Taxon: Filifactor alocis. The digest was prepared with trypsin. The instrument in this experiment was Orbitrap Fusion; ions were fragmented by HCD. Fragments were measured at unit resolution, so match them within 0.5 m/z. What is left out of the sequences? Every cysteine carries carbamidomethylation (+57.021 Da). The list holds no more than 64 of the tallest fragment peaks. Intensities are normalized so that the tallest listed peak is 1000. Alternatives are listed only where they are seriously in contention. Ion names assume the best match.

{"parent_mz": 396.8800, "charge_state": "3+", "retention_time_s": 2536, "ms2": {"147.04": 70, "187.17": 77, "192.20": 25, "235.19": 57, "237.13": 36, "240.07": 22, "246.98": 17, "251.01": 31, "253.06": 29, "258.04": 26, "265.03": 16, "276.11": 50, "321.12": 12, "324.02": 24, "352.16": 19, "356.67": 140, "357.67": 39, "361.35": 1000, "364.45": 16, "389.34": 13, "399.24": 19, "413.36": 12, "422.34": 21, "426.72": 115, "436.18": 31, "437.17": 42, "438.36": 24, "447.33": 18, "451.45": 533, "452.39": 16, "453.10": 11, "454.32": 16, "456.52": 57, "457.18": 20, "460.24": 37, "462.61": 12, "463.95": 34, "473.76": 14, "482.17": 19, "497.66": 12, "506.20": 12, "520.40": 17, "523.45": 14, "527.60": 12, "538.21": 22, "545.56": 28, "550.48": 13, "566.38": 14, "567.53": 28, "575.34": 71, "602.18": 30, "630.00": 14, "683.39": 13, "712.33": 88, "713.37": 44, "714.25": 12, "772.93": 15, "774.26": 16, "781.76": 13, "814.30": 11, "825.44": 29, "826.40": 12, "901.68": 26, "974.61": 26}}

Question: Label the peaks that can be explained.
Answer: {"y1 +K": 147.04, "y2 +E": 276.11, "y4 +AI": 460.24, "y5 +D": 575.34, "y6 +H": 712.33, "y6^2": 356.67, "y7 +L": 825.44, "y8^2 +T": 463.95, "y2-18": 258.04, "a2": 235.19, "y6 13C": 713.37, "y7 13C": 826.40}

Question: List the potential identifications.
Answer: VYTLHDAIEK
Probability: 0.99

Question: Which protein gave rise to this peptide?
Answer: Glutaconate CoA-transferase subunit A (gctA, D6GTN1), residues 4 to 13.